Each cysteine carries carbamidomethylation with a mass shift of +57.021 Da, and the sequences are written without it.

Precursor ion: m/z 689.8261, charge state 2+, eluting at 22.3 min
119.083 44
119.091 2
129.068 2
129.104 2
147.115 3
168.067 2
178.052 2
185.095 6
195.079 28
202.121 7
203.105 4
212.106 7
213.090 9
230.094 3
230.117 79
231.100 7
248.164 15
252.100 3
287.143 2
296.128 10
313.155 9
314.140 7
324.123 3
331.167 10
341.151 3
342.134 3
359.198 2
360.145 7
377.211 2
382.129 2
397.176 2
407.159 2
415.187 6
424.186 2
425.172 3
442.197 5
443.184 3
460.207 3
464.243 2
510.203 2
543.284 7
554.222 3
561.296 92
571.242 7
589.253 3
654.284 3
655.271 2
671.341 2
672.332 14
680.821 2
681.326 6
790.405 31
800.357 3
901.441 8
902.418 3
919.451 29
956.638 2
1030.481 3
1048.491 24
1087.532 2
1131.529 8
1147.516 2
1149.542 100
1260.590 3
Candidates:
1) TQTEETQPSETK: 0.99
Elemental formula: C55H91N15O26; Explained intensity: 80%; Source protein: Eukaryotic translation initiation factor 2 subunit 2 (EIF2S2, P20042); Taxon: Homo sapiens; Precursor neutral mass: 1377.638 Da; Order taken from the database: T1-Q2, T6-Q7
Annotation:
119.083 44 unknown
119.091 2 unknown
129.068 2 unknown
129.104 2 y(1)-H2O
147.115 3 y(1)
168.067 2 unknown
178.052 2 unknown
185.095 6 internal-PS
195.079 28 unknown
202.121 7 a(2)
203.105 4 internal-TE-CO
212.106 7 b(2)-H2O
213.090 9 b(2)-NH3
230.094 3 unknown
230.117 79 b(2)
231.100 7 internal-TE
248.164 15 y(2)
252.100 3 unknown
287.143 2 unknown
296.128 10 unknown
313.155 9 b(3)-H2O
314.140 7 b(3)-NH3
324.123 3 unknown
331.167 10 b(3)
341.151 3 unknown
342.134 3 internal-TEE-H2O
359.198 2 y(3)-H2O
360.145 7 internal-TEE
377.211 2 y(3)
382.129 2 unknown
397.176 2 unknown
407.159 2 unknown
415.187 6 internal-PSET
424.186 2 unknown
425.172 3 unknown
442.197 5 b(4)-H2O
443.184 3 b(4)-NH3
460.207 3 b(4)
464.243 2 y(4)
510.203 2 unknown
543.284 7 y(5)-H2O
554.222 3 unknown
561.296 92 y(5)
571.242 7 b(5)-H2O
589.253 3 b(5)
654.284 3 unknown
655.271 2 unknown
671.341 2 y(6)-H2O
672.332 14 y(6)-NH3
680.821 2 parent-H2O++
681.326 6 unknown
790.405 31 y(7)
800.357 3 b(7)-H2O
901.441 8 y(8)-H2O
902.418 3 y(8)-NH3
919.451 29 y(8)
956.638 2 unknown
1030.481 3 y(9)-H2O
1048.491 24 y(9)
1087.532 2 unknown
1131.529 8 y(10)-H2O
1147.516 2 unknown
1149.542 100 y(10)
1260.590 3 unknown

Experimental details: Taxonomy: Homo sapiens. Frag. method: HCD.